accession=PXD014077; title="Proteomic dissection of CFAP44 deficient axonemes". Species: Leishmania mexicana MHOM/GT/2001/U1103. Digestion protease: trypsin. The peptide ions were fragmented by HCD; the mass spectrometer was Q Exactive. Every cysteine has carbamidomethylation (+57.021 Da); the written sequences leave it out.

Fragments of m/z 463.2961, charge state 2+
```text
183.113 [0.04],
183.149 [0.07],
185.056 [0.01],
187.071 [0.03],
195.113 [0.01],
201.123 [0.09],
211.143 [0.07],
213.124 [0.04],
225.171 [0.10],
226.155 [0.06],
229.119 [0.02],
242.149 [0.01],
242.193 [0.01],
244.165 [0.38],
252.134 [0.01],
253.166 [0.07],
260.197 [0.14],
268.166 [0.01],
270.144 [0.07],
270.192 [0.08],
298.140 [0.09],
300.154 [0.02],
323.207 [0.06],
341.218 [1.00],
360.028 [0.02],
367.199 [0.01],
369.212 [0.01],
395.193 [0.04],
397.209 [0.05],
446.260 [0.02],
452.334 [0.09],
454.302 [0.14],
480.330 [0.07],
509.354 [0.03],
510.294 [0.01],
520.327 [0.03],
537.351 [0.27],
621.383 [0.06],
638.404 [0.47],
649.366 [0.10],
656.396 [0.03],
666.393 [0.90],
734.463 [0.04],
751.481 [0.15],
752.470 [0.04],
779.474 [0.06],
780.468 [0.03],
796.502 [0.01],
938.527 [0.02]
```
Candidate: RLPLGEIK (0.99)
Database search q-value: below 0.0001 | Protein: Uncharacterized protein (LMXM_22_0300, E9AVL4)
Ions assigned: y2 (260.197), y4 (446.260), y6 (656.396), b2 (270.192), b4 (480.330), b5 (537.351), b6 (666.393), b7 (779.474), b2-NH3 (253.166), b5-NH3 (520.327), b6-NH3 (649.366), a4 (452.334), a5 (509.354), a7 (751.481), PLG internal (268.166), LGE internal (300.154), PLGE internal (397.209), PLGEI internal (510.294)